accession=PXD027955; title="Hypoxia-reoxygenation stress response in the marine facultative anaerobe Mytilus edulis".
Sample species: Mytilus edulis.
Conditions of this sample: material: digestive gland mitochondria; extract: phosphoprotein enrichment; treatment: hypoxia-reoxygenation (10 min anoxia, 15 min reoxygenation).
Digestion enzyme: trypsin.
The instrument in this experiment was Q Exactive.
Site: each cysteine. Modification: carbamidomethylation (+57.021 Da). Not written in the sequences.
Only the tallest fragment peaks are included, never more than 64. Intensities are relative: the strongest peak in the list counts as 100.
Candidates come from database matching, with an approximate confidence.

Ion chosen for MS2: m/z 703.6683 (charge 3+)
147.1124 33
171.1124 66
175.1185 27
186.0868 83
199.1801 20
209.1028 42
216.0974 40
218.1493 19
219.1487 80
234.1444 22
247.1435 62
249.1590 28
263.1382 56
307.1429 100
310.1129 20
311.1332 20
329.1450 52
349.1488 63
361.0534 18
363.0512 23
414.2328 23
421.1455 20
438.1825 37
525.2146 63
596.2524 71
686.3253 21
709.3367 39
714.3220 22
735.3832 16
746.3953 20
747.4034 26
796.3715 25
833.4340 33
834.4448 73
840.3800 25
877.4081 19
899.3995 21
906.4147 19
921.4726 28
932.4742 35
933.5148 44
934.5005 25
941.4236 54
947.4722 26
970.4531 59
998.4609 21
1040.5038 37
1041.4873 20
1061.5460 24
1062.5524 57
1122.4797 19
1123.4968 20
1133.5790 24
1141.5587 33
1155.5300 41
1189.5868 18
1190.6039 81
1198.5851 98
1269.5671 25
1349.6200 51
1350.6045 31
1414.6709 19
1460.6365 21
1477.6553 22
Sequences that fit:
1. AVGQYIQGHDVTMLASMCK (99%)
Mods: only the fixed ones | Elemental formula: C89H145N25O28S3 | Bond coverage: 12 of 18 | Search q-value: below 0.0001 | From protein: AtuD (MEDL_7309, A0A8S3Q7W6) | Protein positions: 338-356 | Taxon: Mytilus edulis | Observed mass: 2107.983 Da | Stretches of unproven order: A1-V2, G3-Q4, Y5-I6, Q7-H9, D10-V11
Matched peaks: 147.11 = y1, 171.11 = b2, 307.14 = y2, 310.11 = internal GHD, 349.15 = internal GQY, 438.18 = y3, 525.21 = y4, 596.25 = y5, 709.34 = y6, 840.38 = y7, 877.41 = y15^2, 941.42 = y8, 1155.53 = y10, 1460.64 = y13-17, 1477.66 = y13